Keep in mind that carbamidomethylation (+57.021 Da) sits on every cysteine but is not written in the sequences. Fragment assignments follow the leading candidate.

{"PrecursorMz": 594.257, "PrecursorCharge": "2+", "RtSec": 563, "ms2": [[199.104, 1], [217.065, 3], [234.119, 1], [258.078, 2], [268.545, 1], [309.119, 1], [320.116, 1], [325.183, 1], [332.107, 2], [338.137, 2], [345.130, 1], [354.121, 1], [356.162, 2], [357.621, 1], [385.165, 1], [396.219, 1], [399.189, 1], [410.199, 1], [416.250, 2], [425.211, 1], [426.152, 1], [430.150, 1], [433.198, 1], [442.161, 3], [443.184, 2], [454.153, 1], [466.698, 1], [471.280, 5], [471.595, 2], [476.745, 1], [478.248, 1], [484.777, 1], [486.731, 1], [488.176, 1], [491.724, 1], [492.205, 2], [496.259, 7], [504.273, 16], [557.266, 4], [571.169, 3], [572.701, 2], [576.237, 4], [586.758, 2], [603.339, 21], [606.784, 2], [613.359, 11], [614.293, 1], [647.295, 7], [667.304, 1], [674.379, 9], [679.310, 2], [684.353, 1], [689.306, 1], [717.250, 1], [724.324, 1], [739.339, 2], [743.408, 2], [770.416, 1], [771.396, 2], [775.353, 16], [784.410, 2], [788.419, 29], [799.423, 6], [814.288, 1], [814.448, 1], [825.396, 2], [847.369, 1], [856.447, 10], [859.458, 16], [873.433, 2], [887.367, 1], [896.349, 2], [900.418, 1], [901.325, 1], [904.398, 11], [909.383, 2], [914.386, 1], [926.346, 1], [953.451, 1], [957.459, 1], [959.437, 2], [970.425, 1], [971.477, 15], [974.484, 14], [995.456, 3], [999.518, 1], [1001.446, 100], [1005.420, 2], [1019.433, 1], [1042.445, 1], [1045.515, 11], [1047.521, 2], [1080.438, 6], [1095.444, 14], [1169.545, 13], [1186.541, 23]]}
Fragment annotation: y3 433.198; y5 647.295; y6 775.353; y7 904.398; y8 1001.446; y7-NH3 887.367
Best match: GEPEQVDEER [confident]
Modified residues: none
Calculated mass: 1186.5102 Da
Intensity explained: 28%
Bonds covered: 5 of 9
Observed mass: 1186.499 Da
Order not shown by the fragments: G1-E2, V6-D7, E8-R10
Likely also present: AAADANAVGASAAK, 2+, precursor 594.30. Ions: y6 504.273; y7 603.339; y8 674.379; y9 788.419; y10 859.458; y11 974.484; y12 1045.515

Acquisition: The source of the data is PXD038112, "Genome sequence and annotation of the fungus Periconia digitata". Species: Periconia digitata. Recorded for this sample: strain: Y3 (CNCM I-4278); material: mycelium. Proteolysis was carried out with trypsin. Mass spectrometer: timsTOF Pro.